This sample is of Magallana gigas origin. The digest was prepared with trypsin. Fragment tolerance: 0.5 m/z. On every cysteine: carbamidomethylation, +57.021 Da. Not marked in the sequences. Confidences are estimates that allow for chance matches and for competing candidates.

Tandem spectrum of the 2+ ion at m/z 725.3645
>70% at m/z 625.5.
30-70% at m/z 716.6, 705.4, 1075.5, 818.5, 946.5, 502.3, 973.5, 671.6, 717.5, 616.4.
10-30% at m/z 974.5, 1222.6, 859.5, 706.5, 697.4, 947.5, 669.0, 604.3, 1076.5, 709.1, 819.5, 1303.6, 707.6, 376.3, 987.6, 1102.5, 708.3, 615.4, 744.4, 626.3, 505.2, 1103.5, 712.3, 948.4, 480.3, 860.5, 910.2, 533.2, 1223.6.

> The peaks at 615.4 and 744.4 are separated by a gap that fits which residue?
The residue mass of glutamate (E) is 129.0, which matches the gap of 129.0.

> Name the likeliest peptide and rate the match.
ISFENDEINQIK (almost certain, 99%)

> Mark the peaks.
502.3 y4
615.4 y5
744.4 y6
859.5 y7
973.5 y8
1102.5 y9
625.5 y10 2+
669.0 y11 2+
948.4 b8
1303.6 b11
616.4 y10-H2O 2+
716.6 precursor-H2O 2+
860.5 y7 13C
974.5 y8 13C

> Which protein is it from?
DNA helicase (A0A8W8NM60), residues 336 to 347 (not unique: other genes encoding it, 5).

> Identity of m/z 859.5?
The peak at m/z 859.5 is assigned to y7, which represents the last 7 residues (DEINQIK), charge 1+.